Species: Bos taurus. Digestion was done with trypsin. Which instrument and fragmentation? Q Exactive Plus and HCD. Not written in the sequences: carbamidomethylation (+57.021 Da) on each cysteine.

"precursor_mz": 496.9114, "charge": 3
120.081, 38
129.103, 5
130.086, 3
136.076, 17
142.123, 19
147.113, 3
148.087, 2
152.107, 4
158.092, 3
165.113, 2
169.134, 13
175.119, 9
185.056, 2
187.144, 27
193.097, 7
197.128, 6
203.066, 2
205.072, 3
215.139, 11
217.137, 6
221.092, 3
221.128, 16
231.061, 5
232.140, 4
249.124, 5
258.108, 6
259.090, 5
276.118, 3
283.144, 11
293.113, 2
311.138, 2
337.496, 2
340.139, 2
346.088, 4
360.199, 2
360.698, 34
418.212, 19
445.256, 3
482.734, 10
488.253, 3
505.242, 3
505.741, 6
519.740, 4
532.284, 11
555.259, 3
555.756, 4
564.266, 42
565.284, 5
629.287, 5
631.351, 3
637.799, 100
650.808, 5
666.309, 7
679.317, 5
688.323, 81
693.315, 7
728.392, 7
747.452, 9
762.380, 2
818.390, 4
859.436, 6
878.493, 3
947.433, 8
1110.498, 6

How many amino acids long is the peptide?
A total of 12 residues.

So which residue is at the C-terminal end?
R, arginine.

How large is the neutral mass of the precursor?
Using (m/z − 1.00728) × 3, the mass is 1487.712 Da.

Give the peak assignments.
ion	m/z
y1 +R	175.119
y2 +G	232.140
y3 +Q	360.199
y6^2 +RGF	360.698
y7^2 +D	418.212
y8^2 +E	482.734
y9^2 +Y	564.266
y10^2 +F	637.799
y11^2 +T	688.323
b2 +IT	215.139
y1-NH3	158.092
y7-NH3	818.390
y8-NH3	947.433
y9-NH3	1110.498
y9-H2O^2	555.259
y9-NH3^2	555.756
y11-H2O^2	679.317
b2-H2O	197.128
a2	187.144
internal TF-CO	221.128
internal TF	249.124
internal FY-CO	283.144
internal YE	293.113
internal FY	311.138
immonium F	120.081
immonium Y	136.076

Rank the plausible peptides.
#1 ITFYEDRGFQGR (prob. 0.99)

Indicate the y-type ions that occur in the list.
y1, y2, y3, y6, y7, y8, y9, y10 and y11.

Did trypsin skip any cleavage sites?
The enzyme failed to cut after R7, giving a count of 1.

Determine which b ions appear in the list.
b2.